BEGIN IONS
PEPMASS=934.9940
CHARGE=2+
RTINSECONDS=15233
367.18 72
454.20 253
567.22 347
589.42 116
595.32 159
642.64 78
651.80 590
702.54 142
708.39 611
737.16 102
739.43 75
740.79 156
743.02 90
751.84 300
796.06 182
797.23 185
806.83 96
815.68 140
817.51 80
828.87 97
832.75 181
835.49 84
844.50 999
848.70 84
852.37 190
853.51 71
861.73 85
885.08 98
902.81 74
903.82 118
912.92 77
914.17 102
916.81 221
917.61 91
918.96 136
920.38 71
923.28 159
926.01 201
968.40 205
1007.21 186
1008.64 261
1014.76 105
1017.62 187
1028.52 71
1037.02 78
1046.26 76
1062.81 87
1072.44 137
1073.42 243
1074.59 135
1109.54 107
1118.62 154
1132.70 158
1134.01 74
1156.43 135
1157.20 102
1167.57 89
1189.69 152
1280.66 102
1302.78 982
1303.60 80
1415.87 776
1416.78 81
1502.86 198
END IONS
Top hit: [+229.1629]-FLVLDEADGLLSQGY
Match probability: 99%
Runners-up: none
Backbone bonds with an ion: 9 of 14
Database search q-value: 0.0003
Taxon: Rattus norvegicus
Termini: one end was not made by the enzyme
Stretches of unproven order: F1-V3, E6-A7, Q13-Y15
Identified fragments: 1302.78 b10, 1415.87 b11, 567.22 y5, 454.20 y4, 926.01 parent-H2O^2, 1502.86 b12, 852.37 y8, 1017.62 b7, 1132.70 b8, 1189.69 b9, 702.54 b4, 589.42 b3, 1280.66 y12, 1167.57 y11, 1416.78 b11 isotope, 1303.60 b10 isotope, 817.51 b5, 367.18 y3, 853.51 y8 isotope

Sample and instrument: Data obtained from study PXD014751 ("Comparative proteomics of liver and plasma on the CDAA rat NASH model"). Sampled organism(s): Rattus norvegicus. Sample details: strain: Han Wistar (RjHan:WI); time: 12 weeks on diet; diet: CDAA and CSAA animals mixed in one TMT plex. Peptides were produced with trypsin as the protease. MS2 spectra: CID, acquired on Orbitrap Fusion Lumos. Expect fragment mass errors of up to 0.5 m/z.